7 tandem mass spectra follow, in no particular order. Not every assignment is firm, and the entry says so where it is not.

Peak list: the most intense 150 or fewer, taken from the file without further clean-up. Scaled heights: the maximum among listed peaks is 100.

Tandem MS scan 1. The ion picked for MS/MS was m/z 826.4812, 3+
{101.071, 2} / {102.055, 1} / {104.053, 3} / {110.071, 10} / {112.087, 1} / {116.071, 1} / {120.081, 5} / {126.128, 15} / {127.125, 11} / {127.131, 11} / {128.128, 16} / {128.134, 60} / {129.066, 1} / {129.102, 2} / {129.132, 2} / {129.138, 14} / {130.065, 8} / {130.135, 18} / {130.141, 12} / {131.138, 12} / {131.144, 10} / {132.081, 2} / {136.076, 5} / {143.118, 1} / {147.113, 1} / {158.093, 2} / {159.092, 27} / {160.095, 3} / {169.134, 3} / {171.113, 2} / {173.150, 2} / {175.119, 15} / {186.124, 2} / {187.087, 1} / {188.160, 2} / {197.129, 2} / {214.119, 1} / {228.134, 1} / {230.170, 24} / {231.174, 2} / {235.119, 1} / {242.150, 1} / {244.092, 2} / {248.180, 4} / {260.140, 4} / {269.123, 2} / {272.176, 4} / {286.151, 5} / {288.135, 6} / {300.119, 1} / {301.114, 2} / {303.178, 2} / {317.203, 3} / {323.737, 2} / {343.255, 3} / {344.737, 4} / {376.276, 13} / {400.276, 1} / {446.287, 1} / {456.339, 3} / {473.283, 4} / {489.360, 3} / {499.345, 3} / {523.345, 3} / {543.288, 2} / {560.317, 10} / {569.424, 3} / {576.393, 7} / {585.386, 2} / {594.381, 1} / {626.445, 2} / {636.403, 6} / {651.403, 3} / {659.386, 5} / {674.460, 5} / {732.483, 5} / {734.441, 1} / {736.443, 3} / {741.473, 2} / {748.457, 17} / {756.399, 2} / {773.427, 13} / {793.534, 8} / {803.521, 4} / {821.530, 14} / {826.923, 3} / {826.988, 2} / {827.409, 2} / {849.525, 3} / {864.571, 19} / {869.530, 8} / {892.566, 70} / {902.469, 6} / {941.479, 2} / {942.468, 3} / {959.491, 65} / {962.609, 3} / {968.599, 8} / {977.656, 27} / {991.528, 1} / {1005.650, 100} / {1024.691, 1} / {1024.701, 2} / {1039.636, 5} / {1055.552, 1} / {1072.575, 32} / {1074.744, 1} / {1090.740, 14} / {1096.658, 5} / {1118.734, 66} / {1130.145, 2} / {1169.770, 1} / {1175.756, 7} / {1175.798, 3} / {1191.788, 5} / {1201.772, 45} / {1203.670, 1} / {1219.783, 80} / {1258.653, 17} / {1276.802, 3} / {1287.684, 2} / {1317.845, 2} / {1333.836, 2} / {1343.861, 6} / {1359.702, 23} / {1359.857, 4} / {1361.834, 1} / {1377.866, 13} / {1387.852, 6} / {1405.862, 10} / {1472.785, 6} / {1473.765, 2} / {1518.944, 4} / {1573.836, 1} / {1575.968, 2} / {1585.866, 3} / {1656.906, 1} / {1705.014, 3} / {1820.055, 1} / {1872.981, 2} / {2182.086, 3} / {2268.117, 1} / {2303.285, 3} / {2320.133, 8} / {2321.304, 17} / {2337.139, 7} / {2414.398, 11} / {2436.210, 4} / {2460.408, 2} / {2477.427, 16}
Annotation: 175.119: y1 +R, 303.178: y2 +Q, 473.283: y4 +GL, 560.317: y5 +S, 659.386: y6 +V, 773.427: y7 +N, 902.469: y8 +E, 959.491: y9 +G, 1072.575: y10 +I, 1258.653: y11 +W, 1359.702: y12 +T, 1472.785: y13 +I, 1585.866: y14 +L, 1656.906: y15 +A, 317.203: b1 +[+229.1629]-S, 674.460: b2 +K[+229.1629], 821.530: b3 +F, 892.566: b4 +A, 1005.650: b5 +L, 1118.734: b6 +I, 1219.783: b7 +T, 1405.862: b8 +W, 1518.944: b9 +I, 1575.968: b10 +G, 1705.014: b11 +E, 158.093: y1-NH3, 286.151: y2-NH3, 543.288: y5-NH3, 756.399: y7-NH3, 941.479: y9-H2O, 942.468: y9-NH3, 1055.552: y10-NH3, 803.521: b3-H2O, 1201.772: b7-H2O, 1387.852: b8-H2O, 793.534: a3, 864.571: a4, 977.656: a5, 1090.740: a6, 1191.788: a7, 1377.866: a8, 2477.427: prec, 143.118: internal IG-CO, 171.113: internal IG, 186.124: internal NV-CO, 214.119: internal NV, 242.150: internal LQ, 244.092: internal EN, 260.140: internal TW-CO, 288.135: internal TW, 301.114: internal GEN, 101.071: imm. Q, 102.055: imm. E, 112.087: imm. R-NH3, 120.081: imm. F, 159.092: imm. W, 230.170: cleaved tag, 126.128: tag reporter, 127.125: tag reporter, 127.131: tag reporter, 128.128: tag reporter, 128.134: tag reporter, 129.132: tag reporter, 129.138: tag reporter, 130.135: tag reporter, 130.141: tag reporter, 131.138: tag reporter, 131.144: tag reporter, 160.095: imm. W M+1, 231.174: cleaved tag M+1
Possible identities:
* [+229.1629]-SK[+229.1629]FALITWIGENVSGLQR (prob. 0.99)
Modified residues: a TMT 6/10/11-plex tag on the N-terminus and a TMT 6/10/11-plex tag on K2
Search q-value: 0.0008

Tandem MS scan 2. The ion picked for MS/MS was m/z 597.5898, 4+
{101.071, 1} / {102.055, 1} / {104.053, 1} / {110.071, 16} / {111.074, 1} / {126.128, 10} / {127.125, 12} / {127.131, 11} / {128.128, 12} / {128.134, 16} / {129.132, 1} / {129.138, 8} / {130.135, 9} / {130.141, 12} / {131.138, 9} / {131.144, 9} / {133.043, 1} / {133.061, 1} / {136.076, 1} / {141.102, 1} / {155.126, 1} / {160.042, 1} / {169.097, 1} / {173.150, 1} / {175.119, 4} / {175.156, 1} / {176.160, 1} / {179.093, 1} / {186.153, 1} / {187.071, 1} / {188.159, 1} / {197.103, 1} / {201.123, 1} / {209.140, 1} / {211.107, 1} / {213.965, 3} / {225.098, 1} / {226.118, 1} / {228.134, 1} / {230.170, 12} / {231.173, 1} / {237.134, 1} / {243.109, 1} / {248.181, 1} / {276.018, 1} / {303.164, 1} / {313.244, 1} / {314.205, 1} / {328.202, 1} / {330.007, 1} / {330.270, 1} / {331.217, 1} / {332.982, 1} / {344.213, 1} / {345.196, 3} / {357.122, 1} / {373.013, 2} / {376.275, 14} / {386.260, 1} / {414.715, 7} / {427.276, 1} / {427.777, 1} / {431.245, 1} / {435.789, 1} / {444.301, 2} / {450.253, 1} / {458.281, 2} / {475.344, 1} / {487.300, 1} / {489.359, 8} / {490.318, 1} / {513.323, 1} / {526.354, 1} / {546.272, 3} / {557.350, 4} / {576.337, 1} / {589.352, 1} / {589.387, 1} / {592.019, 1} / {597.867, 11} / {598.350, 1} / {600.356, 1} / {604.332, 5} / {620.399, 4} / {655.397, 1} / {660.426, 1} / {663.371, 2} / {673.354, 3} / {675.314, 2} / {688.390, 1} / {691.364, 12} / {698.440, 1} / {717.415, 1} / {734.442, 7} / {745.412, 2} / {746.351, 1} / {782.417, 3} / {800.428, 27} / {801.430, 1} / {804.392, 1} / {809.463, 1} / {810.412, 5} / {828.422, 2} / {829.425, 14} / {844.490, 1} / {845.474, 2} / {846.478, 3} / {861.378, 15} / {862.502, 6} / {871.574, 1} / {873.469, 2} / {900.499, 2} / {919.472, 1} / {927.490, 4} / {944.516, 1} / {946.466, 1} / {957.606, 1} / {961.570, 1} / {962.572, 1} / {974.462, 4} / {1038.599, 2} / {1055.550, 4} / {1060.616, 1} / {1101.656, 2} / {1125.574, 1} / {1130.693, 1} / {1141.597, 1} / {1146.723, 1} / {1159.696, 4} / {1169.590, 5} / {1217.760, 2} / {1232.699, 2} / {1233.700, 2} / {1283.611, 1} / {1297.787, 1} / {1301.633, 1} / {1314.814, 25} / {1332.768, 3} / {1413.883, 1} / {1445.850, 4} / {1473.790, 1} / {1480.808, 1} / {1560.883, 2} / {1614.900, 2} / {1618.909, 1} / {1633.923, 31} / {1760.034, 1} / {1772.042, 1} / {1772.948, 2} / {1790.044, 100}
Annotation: 376.275: y1 +K[+229.1629], 475.344: y2 +V, 589.387: y3 +N, 660.426: y4 +A, 1146.723: y6 +K[+229.1629]E, 1217.760: y7 +A, 1314.814: y8 +P, 1413.883: y9 +V, 344.213: b1 +[+229.1629]-N, 431.245: b2 +S, 546.272: b3 +D, 675.314: b4 +E, 746.351: b5 +A, 861.378: b6 +D, 974.462: b7 +L, 1297.787: y8-NH3, 698.440: y9-H2O 2+, 946.466: a7, 102.055: imm. E, 230.170: cleaved tag, 126.128: tag reporter, 127.125: tag reporter, 127.131: tag reporter, 128.128: tag reporter, 128.134: tag reporter, 129.132: tag reporter, 129.138: tag reporter, 130.135: tag reporter, 130.141: tag reporter, 131.138: tag reporter, 131.144: tag reporter, 231.173: cleaved tag M+1
Possible identities:
* [+229.1629]-NSDEADLVPAK[+229.1629]EANVK[+229.1629] (prob. 0.99)
Modified residues: a TMT 6/10/11-plex tag on the N-terminus, a TMT 6/10/11-plex tag on K11 and a TMT 6/10/11-plex tag on K16
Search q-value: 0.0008

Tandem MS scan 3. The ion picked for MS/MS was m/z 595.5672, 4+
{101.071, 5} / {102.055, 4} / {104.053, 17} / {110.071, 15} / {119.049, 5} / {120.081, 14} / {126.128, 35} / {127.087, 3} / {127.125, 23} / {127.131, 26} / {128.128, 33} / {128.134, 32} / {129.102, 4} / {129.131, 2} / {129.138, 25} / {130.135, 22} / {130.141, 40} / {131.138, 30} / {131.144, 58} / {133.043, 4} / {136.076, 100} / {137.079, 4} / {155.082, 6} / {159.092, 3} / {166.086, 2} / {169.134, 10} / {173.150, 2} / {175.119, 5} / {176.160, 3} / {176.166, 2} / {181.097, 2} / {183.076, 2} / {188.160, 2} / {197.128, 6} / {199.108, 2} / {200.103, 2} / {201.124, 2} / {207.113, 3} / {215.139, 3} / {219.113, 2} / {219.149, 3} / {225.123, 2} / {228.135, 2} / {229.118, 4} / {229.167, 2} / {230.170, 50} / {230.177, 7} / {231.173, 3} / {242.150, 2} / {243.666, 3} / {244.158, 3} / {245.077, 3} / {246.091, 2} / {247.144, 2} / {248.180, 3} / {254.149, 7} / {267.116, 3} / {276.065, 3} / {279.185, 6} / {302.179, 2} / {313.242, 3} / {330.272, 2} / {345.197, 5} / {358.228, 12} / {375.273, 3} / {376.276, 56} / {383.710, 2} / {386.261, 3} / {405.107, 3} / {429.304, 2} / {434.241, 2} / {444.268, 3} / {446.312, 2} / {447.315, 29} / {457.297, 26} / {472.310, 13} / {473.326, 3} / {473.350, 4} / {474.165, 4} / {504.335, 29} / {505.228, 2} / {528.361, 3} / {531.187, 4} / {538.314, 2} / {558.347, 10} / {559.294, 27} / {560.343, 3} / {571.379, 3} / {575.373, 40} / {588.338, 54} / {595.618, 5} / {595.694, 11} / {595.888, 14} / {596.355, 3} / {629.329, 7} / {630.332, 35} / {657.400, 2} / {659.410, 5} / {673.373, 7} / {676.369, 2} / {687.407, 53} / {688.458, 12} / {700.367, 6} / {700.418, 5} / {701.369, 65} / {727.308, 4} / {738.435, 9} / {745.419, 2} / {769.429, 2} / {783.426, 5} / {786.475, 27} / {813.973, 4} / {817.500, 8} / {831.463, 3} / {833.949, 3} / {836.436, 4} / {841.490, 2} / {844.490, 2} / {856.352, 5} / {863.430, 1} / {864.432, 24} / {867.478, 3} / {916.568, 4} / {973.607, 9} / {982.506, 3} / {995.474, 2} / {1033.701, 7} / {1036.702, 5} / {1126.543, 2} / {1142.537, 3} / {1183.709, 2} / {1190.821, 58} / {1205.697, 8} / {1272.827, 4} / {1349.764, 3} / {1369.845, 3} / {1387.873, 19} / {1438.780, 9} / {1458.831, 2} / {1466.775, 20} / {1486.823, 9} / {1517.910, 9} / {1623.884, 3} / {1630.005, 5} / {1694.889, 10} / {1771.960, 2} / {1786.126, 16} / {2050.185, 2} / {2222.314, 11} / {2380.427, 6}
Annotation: 376.276: y1 +K[+229.1629], 504.335: y2 +Q, 575.373: y3 +A, 738.435: y4 +Y, 867.478: y5 +E, 434.241: y5 2+, 982.506: y6 +D, 1142.537: y7 +C[+57.0215], 358.228: b1 +[+229.1629]-Q, 457.297: b2 +V, 588.338: b3 +M, 687.407: b4 +V, 786.475: b5 +V, 244.158: y2-NH3 2+, 558.347: y3-NH3, 429.304: a2, 560.343: a3, 659.410: a4, 254.149: internal PVG, 405.107: internal C[+57.0215]DE, 474.165: internal PTC[+57.0215]D, 101.071: imm. Q, 102.055: imm. E, 104.053: imm. M, 133.043: imm. C(cam), 136.076: imm. Y, 230.170: cleaved tag, 126.128: tag reporter, 127.125: tag reporter, 127.131: tag reporter, 128.128: tag reporter, 128.134: tag reporter, 129.131: tag reporter, 129.138: tag reporter, 130.135: tag reporter, 130.141: tag reporter, 131.138: tag reporter, 131.144: tag reporter, 137.079: imm. Y M+1, 231.173: cleaved tag M+1
Possible identities:
* [+229.1629]-QVMVVPVGPTC[+57.0215]DEYAQK[+229.1629] (prob. 0.99)
Modified residues: a TMT 6/10/11-plex tag on the N-terminus, carbamidomethylation on C11 and a TMT 6/10/11-plex tag on K17
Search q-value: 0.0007

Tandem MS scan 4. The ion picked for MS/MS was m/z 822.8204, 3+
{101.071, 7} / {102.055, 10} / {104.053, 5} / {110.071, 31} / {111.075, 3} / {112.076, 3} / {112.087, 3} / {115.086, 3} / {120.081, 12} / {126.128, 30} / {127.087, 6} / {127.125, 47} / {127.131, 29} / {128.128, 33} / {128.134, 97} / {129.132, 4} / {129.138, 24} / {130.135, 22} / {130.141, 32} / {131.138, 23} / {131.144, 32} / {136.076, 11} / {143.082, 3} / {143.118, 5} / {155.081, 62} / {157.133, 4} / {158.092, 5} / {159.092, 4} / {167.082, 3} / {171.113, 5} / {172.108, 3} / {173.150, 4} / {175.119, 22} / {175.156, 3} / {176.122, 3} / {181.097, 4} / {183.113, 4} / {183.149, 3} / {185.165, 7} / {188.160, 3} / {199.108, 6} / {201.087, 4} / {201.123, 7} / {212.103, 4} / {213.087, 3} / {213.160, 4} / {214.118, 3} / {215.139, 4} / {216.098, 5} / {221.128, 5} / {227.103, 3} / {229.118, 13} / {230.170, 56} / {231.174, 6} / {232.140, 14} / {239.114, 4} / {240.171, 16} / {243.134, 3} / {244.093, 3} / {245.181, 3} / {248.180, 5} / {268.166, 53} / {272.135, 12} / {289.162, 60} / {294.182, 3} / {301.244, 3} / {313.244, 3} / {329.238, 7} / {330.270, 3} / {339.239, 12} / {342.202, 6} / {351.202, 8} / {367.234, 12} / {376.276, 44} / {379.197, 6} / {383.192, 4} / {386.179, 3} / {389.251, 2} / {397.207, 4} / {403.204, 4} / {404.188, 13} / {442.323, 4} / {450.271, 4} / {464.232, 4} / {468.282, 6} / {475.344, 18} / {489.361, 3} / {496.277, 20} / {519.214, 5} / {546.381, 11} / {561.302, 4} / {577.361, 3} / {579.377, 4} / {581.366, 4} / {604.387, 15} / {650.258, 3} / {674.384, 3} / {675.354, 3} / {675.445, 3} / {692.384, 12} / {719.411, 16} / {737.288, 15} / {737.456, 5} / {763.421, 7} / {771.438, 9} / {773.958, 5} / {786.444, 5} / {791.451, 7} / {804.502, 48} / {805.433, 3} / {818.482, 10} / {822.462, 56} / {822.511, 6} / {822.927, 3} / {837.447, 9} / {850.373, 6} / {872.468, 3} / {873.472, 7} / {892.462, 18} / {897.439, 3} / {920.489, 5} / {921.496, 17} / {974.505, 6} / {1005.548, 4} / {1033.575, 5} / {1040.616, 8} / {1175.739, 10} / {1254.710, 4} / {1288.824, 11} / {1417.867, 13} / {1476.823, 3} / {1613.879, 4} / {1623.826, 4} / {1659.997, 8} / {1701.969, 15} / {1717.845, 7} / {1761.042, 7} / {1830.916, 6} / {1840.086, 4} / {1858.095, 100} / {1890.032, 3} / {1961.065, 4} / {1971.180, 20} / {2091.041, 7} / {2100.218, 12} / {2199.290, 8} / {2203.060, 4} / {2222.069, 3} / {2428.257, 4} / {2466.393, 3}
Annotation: nothing assigned
Possible identities: unidentified

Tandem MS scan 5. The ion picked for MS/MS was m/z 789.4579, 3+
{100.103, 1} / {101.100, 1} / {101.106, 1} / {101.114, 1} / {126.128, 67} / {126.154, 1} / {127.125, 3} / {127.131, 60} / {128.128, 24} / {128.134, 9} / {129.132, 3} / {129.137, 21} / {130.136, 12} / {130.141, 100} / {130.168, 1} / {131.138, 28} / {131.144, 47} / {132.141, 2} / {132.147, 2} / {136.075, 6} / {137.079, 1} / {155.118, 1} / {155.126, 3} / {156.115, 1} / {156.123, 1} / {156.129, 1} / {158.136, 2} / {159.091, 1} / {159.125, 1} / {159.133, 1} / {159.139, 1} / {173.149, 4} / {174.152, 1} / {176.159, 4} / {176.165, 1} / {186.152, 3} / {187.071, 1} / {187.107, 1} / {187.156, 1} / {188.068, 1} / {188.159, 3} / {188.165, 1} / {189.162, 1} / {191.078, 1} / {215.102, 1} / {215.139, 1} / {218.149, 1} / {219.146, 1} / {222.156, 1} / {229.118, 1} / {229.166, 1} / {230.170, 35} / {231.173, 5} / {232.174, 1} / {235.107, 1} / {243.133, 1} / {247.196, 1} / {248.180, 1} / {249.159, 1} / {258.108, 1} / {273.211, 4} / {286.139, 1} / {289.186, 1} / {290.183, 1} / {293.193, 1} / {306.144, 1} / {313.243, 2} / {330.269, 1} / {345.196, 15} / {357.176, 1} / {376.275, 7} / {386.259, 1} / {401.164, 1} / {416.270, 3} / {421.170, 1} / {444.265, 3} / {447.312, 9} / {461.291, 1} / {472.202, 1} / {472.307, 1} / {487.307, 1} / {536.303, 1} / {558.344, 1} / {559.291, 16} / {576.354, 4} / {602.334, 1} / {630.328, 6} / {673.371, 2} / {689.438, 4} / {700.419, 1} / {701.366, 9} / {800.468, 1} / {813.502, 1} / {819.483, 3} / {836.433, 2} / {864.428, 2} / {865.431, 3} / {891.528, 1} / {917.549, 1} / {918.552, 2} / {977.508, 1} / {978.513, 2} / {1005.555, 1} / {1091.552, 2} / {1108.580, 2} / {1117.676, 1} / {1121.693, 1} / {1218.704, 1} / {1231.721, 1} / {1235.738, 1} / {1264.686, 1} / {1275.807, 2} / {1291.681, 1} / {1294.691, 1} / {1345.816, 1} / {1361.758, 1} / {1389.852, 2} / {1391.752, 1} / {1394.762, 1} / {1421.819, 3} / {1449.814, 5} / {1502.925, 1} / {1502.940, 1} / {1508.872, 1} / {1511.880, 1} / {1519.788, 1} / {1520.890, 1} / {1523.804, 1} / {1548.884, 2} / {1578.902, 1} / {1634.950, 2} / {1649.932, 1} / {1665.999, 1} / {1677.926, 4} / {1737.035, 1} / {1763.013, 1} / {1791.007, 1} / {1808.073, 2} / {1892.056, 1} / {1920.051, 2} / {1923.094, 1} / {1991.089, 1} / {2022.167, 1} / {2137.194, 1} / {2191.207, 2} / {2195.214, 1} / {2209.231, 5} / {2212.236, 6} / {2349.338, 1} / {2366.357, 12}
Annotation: 376.275: y1 +K[+229.1629], 447.312: y2 +A, 576.354: y3 +E, 689.438: y4 +L, 917.549: y6 +VE, 345.196: b1 +[+229.1629]-D, 444.265: b2 +V, 559.291: b3 +D, 630.328: b4 +A, 701.366: b5 +A, 864.428: b6 +Y, 977.508: b7 +L, 1091.552: b8 +N, 558.344: y3-H2O, 800.468: y5-H2O, 416.270: a2, 602.334: a4, 673.371: a5, 836.433: a6, 258.108: internal DAA, 286.139: internal VDA, 306.144: internal AAY, 357.176: internal VDAA, 421.170: internal DAAY, 700.419: internal NK[+229.1629]VE, 136.075: imm. Y, 230.170: cleaved tag, 126.128: tag reporter, 127.125: tag reporter, 127.131: tag reporter, 128.128: tag reporter, 128.134: tag reporter, 129.132: tag reporter, 129.137: tag reporter, 130.136: tag reporter, 130.141: tag reporter, 131.138: tag reporter, 131.144: tag reporter, 132.141: tag reporter M+1, 132.147: tag reporter M+1, 137.079: imm. Y M+1, 231.173: cleaved tag M+1, 232.174: cleaved tag M+2, 865.431: b6 M+1, 918.552: y6 M+1, 978.513: b7 M+1
Possible identities:
* [+229.1629]-DVDAAYLNK[+229.1629]VELEAK[+229.1629] picked at isotope +1 (prob. 0.90)
Modified residues: a TMT 6/10/11-plex tag on the N-terminus, a TMT 6/10/11-plex tag on K9 and a TMT 6/10/11-plex tag on K15

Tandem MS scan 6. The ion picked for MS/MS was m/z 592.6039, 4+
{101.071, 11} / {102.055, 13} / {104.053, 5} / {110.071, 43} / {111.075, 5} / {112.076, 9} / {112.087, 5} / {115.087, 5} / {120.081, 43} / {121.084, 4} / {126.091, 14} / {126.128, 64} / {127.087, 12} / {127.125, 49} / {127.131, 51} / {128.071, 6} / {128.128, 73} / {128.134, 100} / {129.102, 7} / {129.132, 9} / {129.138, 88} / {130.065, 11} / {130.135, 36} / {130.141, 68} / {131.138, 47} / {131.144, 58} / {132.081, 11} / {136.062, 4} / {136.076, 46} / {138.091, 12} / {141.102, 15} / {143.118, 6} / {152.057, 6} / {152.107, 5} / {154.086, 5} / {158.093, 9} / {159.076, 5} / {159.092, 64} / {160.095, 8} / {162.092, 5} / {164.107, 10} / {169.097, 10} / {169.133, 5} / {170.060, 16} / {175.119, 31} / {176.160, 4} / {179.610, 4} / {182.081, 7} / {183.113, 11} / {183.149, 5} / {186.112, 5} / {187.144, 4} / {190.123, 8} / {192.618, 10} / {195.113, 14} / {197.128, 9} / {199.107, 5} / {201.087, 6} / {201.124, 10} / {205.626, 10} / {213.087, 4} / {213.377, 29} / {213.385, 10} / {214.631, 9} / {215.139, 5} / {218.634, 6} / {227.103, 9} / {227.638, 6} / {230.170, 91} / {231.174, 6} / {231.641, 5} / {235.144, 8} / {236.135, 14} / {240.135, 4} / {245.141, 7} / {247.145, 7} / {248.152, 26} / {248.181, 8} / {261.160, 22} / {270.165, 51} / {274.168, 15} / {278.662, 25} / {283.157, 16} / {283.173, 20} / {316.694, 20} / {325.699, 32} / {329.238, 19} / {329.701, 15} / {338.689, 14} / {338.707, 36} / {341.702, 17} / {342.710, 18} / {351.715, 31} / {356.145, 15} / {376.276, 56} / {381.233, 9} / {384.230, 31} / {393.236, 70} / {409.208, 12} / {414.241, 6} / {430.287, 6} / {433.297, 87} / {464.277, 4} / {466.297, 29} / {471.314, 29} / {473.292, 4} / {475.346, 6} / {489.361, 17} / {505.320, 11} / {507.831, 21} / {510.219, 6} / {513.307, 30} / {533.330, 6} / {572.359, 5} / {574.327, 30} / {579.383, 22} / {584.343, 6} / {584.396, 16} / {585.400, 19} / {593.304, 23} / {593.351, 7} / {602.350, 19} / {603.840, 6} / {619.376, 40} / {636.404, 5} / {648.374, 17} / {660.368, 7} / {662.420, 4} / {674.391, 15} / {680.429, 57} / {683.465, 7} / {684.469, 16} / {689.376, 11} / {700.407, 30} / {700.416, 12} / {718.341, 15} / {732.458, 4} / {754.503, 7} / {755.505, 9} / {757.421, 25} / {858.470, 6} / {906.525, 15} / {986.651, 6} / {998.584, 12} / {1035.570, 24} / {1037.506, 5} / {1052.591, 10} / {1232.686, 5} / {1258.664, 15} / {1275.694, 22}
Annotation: nothing assigned
Possible identities: no reliable match

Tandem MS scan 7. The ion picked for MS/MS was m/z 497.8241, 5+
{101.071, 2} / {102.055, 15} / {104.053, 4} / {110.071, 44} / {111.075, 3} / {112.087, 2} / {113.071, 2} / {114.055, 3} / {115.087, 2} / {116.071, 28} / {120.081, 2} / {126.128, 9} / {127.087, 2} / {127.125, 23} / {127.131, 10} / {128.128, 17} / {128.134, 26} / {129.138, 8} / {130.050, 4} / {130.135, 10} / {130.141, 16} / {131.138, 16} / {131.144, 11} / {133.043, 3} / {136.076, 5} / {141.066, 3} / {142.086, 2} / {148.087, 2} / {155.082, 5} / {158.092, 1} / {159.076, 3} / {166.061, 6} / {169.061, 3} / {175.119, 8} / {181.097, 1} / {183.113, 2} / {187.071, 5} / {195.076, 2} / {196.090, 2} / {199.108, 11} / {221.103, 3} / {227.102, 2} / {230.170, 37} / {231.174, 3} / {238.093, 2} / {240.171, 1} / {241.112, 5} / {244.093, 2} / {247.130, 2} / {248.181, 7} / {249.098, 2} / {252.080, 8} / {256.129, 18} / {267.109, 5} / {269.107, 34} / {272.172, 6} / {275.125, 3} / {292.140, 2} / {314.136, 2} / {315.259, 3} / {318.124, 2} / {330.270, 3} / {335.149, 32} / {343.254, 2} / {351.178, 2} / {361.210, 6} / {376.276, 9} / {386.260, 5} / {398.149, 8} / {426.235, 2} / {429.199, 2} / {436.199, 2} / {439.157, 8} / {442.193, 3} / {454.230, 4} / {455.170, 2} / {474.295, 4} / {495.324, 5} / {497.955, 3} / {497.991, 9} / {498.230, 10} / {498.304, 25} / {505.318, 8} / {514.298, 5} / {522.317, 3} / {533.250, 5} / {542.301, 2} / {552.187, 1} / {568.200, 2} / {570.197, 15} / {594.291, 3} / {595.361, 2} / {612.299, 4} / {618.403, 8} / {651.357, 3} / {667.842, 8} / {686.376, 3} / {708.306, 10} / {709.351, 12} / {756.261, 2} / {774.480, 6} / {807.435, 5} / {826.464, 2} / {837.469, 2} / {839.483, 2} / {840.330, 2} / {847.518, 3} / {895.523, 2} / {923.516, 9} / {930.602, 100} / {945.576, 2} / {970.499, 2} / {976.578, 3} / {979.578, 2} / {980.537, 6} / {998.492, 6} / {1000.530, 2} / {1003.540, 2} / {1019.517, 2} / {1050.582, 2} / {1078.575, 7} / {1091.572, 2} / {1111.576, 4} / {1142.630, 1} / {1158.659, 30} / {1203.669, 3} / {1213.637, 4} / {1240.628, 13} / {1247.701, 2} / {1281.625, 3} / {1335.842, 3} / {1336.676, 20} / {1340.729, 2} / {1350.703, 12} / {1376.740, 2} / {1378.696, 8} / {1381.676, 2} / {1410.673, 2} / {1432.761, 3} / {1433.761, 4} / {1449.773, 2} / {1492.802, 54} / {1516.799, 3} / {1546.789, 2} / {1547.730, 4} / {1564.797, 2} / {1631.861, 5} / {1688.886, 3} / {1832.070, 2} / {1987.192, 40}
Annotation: nothing assigned
Possible identities: no reliable match

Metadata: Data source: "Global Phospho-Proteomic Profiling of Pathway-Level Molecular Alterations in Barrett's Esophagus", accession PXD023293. This one is from Homo sapiens. Biopsies lysed in 8 M urea, homogenized, reduced/alkylated, trypsin digested, TMT-11plex labelled and pooled; offline reverse-phase fractionation (discovery cohort); TiO2 phosphopeptide enrichment; Easy nLC 1200 nanoflow LC on Q Exactive HF-X, HCD; MaxQuant search. Enzymatic digestion was performed using trypsin. Data were collected on Q Exactive HF-X. These are deconvoluted peaks, so an ion of higher charge, the precursor included, can appear at its 1+ m/z.